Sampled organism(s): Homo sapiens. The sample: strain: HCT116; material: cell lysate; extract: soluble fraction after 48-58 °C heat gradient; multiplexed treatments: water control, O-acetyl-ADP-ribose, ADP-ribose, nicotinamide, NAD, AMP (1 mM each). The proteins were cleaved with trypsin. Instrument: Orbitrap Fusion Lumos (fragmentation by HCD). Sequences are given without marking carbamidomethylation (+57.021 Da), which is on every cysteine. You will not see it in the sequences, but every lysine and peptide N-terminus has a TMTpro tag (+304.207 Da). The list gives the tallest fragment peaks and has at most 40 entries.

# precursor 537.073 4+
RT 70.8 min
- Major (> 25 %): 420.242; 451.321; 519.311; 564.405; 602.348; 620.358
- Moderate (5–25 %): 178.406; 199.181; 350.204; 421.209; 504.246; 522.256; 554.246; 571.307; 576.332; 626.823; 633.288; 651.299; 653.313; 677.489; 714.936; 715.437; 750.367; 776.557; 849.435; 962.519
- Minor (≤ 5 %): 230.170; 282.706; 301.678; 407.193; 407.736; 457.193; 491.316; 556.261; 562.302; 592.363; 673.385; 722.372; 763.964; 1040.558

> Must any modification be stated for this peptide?
Negative.

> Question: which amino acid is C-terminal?
Lysine (K)

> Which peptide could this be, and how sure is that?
{"DVTPPPETEVVLIK": "99%"}

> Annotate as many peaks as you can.
282.706	y2++
420.242	b1+
421.209	internal PPPE
451.321	y1+
457.193	internal PETE
491.316	a2+
519.311	b2+
522.256	internal PPPET
554.246	internal PPETE
556.261	internal PETEV
564.405	y2+
592.363	a3+
602.348	b3-H2O+
620.358	b3+
651.299	internal PPPETE
653.313	internal PPETEV
677.489	y3+
714.936	y10++
715.437	y10++ isotope
776.557	y4+
1040.558	b7+